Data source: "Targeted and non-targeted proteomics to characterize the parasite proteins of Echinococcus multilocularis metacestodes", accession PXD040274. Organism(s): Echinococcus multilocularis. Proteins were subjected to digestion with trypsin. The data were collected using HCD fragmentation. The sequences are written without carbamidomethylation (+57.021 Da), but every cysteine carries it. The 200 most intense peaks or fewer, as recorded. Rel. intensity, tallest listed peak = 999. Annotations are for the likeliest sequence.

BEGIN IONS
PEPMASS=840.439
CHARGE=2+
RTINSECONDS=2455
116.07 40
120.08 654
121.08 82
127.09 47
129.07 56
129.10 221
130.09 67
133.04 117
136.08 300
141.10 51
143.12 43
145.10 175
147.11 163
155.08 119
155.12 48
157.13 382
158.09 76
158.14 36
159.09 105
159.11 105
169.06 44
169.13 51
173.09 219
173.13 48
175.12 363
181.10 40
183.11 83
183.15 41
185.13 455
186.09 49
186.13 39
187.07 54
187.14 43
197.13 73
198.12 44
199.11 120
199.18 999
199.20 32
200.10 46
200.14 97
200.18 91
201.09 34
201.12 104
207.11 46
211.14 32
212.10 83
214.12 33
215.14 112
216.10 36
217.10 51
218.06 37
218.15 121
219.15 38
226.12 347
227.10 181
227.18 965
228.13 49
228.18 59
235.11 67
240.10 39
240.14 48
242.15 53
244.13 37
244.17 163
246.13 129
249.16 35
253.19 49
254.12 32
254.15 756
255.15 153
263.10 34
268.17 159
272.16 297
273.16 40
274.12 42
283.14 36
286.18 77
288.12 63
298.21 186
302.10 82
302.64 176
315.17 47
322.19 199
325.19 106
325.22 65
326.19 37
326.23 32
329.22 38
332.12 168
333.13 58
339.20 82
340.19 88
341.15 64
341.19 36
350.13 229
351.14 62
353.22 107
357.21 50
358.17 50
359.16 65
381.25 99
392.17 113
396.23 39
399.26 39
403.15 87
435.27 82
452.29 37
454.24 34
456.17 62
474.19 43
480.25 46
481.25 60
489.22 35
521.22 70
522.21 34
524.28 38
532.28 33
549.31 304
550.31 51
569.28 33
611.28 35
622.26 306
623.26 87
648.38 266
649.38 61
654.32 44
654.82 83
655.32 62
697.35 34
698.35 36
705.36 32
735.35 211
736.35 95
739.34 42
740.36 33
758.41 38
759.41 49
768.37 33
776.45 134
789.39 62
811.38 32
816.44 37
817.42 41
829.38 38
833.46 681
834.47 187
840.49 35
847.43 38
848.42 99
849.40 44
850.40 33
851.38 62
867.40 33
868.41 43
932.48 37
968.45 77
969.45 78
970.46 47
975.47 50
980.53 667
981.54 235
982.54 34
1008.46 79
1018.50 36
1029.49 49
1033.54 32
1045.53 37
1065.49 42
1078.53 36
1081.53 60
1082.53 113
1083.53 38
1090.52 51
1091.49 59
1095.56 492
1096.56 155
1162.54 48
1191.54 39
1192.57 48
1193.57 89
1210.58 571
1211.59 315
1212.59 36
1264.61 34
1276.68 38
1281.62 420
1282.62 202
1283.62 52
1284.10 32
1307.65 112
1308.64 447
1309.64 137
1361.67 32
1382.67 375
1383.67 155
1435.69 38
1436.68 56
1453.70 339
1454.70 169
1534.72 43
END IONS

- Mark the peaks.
  m/z 175.12: y1 +R
m/z 322.19: y2 +F
m/z 435.27: y3 +L
m/z 549.31: y4 +N
m/z 648.38: y5 +V
m/z 833.46: y7 +GQ
m/z 980.53: y8 +F
m/z 1095.56: y9 +D
m/z 1210.58: y10 +D
m/z 1281.62: y11 +A
m/z 1382.67: y12 +T
m/z 1453.70: y13 +A
m/z 227.18: b2 +LL
m/z 298.21: b3 +A
m/z 399.26: b4 +T
m/z 158.09: y1-NH3
m/z 532.28: y4-NH3
m/z 759.41: y6-NH3
m/z 816.44: y7-NH3
m/z 1078.53: y9-NH3
m/z 1192.57: y10-H2O
m/z 1193.57: y10-NH3
m/z 1264.61: y11-NH3
m/z 1435.69: y13-H2O
m/z 1436.68: y13-NH3
m/z 381.25: b4-H2O
m/z 452.29: b5-H2O
m/z 199.18: a2
m/z 145.10: int(AT-CO)
m/z 155.08: int(AT-H2O)
m/z 157.13: int(LA-CO)
m/z 173.09: int(AT)
m/z 185.13: int(LA)
m/z 186.09: int(GQ)
m/z 187.07: int(AD)
m/z 200.14: int(QV-CO)
m/z 214.12: int(VN)
m/z 226.12: int(ATA-H2O)
m/z 228.13: int(QV)
m/z 235.11: int(DF-CO)
m/z 244.13: int(ATA)
m/z 263.10: int(DF)
m/z 268.17: int(LAT-H2O)
m/z 286.18: int(LAT)
m/z 288.12: int(TAD)
m/z 302.10: int(ADD)
m/z 357.21: int(LATA)
m/z 359.16: int(ATAD)
m/z 403.15: int(TADD)
m/z 120.08: immonium F
m/z 121.08: immonium F iso1
m/z 158.14: int(LA-CO) iso1
m/z 186.13: int(LA) iso1
m/z 228.18: b2 iso1
m/z 550.31: y4 iso1
m/z 649.38: y5 iso1
m/z 834.47: y7 iso1
m/z 981.54: y8 iso1
m/z 982.54: y8 iso2
m/z 1096.56: y9 iso1
m/z 1211.59: y10 iso1
m/z 1212.59: y10 iso2
m/z 1282.62: y11 iso1
m/z 1283.62: y11 iso2
m/z 1383.67: y12 iso1

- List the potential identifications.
  LLATADDFGQVNLFR
How sure: 0.99
Other possibilities: n/a

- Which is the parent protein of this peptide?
  Echinoderm microtubule associated protein (EmuJ_000139600, A0A087VZK8), residues 648 to 662.

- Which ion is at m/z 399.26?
  m/z 399.26 corresponds to b4, i.e. the first 4 residues (LLAT), charge 1+.

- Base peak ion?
  m/z 199.18 is identified as a2, representing the first 2 residues (LL), charge 1+, minus CO.